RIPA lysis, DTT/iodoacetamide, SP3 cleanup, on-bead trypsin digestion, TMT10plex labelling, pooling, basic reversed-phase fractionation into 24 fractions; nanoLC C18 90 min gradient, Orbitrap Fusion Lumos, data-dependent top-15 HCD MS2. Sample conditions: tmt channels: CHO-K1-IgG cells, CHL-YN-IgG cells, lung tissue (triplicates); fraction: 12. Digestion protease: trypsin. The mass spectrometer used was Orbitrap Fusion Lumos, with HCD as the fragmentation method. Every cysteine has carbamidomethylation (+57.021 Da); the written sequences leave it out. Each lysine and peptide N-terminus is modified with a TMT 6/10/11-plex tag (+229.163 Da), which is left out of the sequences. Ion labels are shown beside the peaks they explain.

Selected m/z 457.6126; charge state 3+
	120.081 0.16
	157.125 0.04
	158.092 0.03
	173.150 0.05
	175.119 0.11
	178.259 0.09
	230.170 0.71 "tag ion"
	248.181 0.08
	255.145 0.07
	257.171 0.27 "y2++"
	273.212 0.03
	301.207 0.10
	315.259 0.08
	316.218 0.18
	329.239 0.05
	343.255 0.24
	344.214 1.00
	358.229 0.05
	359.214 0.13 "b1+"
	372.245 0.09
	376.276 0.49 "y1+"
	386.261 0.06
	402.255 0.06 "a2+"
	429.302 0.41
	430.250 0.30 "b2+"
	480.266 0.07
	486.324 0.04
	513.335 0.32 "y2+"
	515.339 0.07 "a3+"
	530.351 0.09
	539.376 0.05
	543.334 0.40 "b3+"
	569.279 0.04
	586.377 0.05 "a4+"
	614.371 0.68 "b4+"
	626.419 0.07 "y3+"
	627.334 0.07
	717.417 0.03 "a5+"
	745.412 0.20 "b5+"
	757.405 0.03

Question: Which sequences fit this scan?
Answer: EAIAMLHK
Reliability: firm

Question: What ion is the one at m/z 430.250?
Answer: mz=430.250; ion=b2+; description=the first 2 residues (EA), charge 1+

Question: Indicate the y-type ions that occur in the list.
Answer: y1, y2 and y3.

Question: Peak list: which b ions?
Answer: b1, b2, b3, b4 and b5.

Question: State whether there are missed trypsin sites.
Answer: Missed cleavages: none.